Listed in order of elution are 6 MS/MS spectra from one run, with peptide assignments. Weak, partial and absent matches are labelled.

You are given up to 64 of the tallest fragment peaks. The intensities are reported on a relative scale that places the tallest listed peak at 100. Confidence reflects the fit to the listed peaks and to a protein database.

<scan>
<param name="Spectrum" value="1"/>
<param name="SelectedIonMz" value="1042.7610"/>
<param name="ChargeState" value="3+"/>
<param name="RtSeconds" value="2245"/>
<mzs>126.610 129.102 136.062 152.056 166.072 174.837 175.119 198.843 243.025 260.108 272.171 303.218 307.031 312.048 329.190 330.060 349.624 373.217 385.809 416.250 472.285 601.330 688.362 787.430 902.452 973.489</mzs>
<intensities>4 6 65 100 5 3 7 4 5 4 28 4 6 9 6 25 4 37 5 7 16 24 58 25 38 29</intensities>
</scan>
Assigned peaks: 175.119 = y1, 272.171 = y2, 373.217 = y3, 416.250 = b4, 472.285 = y4, 601.330 = y5, 688.362 = y6, 787.430 = y7, 902.452 = y8, 973.489 = y9
Peptide candidates:
1) KVTSPSSSSSSSSSDSES[Phospho]DDEADVSEVTPR: very weak
2) KVTSPS[Phospho]SSSSSSSSDSESDDEADVSEVTPR: very weak
3) KVTSPSSSSSSSSSDS[Phospho]ESDDEADVSEVTPR: very weak
4) KVTSPSS[Phospho]SSSSSSSDSESDDEADVSEVTPR: very weak
Localization is not certain.

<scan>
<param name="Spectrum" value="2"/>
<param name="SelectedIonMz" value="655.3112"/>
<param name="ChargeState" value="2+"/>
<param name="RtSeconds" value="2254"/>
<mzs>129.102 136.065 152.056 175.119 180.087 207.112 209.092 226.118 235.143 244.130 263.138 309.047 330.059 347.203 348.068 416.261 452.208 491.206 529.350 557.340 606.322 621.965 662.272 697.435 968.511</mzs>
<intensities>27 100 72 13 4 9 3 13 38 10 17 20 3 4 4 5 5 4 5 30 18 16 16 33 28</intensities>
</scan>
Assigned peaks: 175.119 = y1, 226.118 = b2-H2O, 244.130 = b2, 416.261 = y3, 529.350 = y4, 606.322 = precursor-H3PO4²⁺, 697.435 = y6, 968.511 = y9-H3PO4
Peptide candidates:
1) DKSDS[Phospho]PAIQLR: moderate
2) DKS[Phospho]DSPAIQLR: very weak
Localization is not certain.

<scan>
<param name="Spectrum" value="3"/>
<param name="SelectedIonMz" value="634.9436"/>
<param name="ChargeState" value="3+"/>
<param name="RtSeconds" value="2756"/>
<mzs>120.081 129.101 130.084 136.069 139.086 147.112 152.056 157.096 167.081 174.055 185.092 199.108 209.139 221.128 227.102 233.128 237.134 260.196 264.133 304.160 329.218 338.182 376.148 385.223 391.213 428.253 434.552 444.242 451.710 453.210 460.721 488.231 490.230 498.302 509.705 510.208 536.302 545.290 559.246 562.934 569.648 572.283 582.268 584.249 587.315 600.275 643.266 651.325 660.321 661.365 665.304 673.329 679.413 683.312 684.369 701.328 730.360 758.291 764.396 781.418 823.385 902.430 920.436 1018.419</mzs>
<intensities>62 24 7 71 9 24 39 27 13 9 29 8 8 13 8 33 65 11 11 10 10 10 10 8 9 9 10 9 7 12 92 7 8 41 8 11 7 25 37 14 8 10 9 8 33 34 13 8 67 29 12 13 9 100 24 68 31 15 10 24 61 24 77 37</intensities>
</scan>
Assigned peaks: 120.081 = imm(F), 129.101 = y1-H2O, 130.084 = y1-NH3, 147.112 = y1, 157.096 = internal PS-CO, 167.081 = internal PS-H2O, 185.092 = internal PS, 199.108 = internal TP, 209.139 = a2, 237.134 = b2, 260.196 = y2, 329.218 = y3-H3PO4, 338.182 = b3, 376.148 = internal PYD, 444.242 = y4-H3PO4, 453.210 = b4, 460.721 = y8-H3PO4²⁺, 509.705 = y8²⁺, 545.290 = y5-H3PO4, 572.283 = a5, 582.268 = b5-H2O, 600.275 = b5, 643.266 = y5, 660.321 = y6-H3PO4, 673.329 = a6, 683.312 = b6-H2O, 701.328 = b6, 758.291 = y6, 823.385 = y7-H3PO4, 920.436 = y8-H3PO4, 1018.419 = y8
Peptide candidates:
1) VHTDFTPSPYDTDS[Phospho]LK: strong

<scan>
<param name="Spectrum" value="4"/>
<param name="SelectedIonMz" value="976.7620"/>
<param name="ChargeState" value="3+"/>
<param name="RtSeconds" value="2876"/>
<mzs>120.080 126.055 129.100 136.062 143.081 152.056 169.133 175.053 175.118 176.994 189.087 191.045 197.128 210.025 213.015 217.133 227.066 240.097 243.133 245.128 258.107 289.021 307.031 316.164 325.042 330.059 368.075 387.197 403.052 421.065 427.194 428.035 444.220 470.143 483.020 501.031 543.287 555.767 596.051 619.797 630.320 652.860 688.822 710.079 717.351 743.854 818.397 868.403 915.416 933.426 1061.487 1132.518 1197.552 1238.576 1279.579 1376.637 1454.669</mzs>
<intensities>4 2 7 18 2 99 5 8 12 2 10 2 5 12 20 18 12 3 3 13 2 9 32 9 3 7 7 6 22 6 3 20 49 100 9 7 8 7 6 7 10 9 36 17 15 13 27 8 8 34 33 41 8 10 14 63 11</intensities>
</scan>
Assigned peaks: 120.080 = imm(F), 169.133 = internal PV-CO, 175.118 = y1, 189.087 = internal TS, 197.128 = internal PV, 217.133 = internal PF-CO, 240.097 = internal EQ-H2O, 243.133 = internal EL, 245.128 = internal PF, 258.107 = internal EQ, 316.164 = internal PFA, 387.197 = y3, 427.194 = y4-NH3, 444.220 = y4, 543.287 = y5, 630.320 = y6, 688.822 = y13²⁺, 717.351 = y7, 743.854 = y14-H2O²⁺, 818.397 = y8, 868.403 = b8-H3PO4, 915.416 = y9-H2O, 933.426 = y9, 1061.487 = y10, 1132.518 = y11, 1197.552 = b11-H3PO4, 1279.579 = y12, 1376.637 = y13, 1454.669 = b13-H3PO4
Peptide candidates:
1) S[Phospho]EPVKEESSELEQPFAQDTSSVGPDR: moderate
2) SEPVKEES[Phospho]SELEQPFAQDTSSVGPDR: very weak
3) SEPVKEESS[Phospho]ELEQPFAQDTSSVGPDR: very weak
Localization is not certain.

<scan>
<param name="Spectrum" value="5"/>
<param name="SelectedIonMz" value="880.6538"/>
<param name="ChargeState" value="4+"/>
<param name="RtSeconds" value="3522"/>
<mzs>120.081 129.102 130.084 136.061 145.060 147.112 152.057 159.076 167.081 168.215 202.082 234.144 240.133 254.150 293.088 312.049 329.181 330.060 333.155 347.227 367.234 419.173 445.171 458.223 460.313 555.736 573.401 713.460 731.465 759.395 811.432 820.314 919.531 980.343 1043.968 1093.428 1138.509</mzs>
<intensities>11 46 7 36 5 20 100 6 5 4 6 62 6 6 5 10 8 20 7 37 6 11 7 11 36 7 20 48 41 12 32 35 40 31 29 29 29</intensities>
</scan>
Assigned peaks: 120.081 = imm(F), 129.102 = y1-H2O, 130.084 = y1-NH3, 145.060 = internal GS, 147.112 = y1, 159.076 = internal GT, 202.082 = internal GSG, 234.144 = y2, 240.133 = b2-H2O, 329.181 = b3, 333.155 = internal QGF, 347.227 = y3, 458.223 = b4, 460.313 = y4, 573.401 = y5, 713.460 = y7-H2O, 731.465 = y7, 759.395 = y17-H3PO4²⁺, 820.314 = b7, 919.531 = y9, 980.343 = b8, 1043.968 = b18-H2O²⁺, 1093.428 = b9, 1138.509 = b21²⁺
Peptide candidates:
1) KEAESC[Carbamidomethyl]DC[Carbamidomethyl]LQGFQLTHSLGGGT[Phospho]GSGMGTLLISK: very weak
2) KEAESC[Carbamidomethyl]DC[Carbamidomethyl]LQGFQLTHS[Phospho]LGGGTGSGMGTLLISK: very weak
3) KEAESC[Carbamidomethyl]DC[Carbamidomethyl]LQGFQLTHSLGGGTGS[Phospho]GMGTLLISK: very weak
4) KEAESC[Carbamidomethyl]DC[Carbamidomethyl]LQGFQLT[Phospho]HSLGGGTGSGMGTLLISK: very weak
Localization is not certain.

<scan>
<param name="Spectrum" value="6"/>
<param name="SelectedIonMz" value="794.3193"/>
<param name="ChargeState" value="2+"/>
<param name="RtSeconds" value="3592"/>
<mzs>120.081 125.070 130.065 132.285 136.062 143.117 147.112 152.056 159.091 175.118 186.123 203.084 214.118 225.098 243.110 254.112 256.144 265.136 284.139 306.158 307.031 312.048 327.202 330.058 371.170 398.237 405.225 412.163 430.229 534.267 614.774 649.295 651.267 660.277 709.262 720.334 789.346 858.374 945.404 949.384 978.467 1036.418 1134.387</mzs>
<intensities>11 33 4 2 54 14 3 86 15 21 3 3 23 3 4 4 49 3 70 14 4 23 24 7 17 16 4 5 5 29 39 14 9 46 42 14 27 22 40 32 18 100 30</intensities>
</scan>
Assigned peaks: 143.117 = a2, 159.091 = imm(W), 175.118 = y1, 256.144 = internal PW-CO, 284.139 = internal PW, 306.158 = y2, 371.170 = internal PWS, 405.225 = y3, 534.267 = y4, 649.295 = y5, 660.277 = y11-H3PO4²⁺, 709.262 = y11²⁺, 720.334 = y6, 789.346 = y7-H3PO4, 949.384 = y8-H3PO4, 1036.418 = y9-H3PO4, 1134.387 = y9
Peptide candidates:
1) GLPWSC[Carbamidomethyl]S[Phospho]ADEVMR: very strong

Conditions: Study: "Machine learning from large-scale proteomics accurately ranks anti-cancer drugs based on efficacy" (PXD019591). In terms of species, the sample is from Homo sapiens. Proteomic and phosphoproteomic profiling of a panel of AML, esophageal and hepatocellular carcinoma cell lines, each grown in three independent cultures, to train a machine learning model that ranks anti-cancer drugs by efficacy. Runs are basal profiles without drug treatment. Recorded for this sample: material: cancer cell line. Digested with trypsin. These spectra were measured on Q Exactive Plus.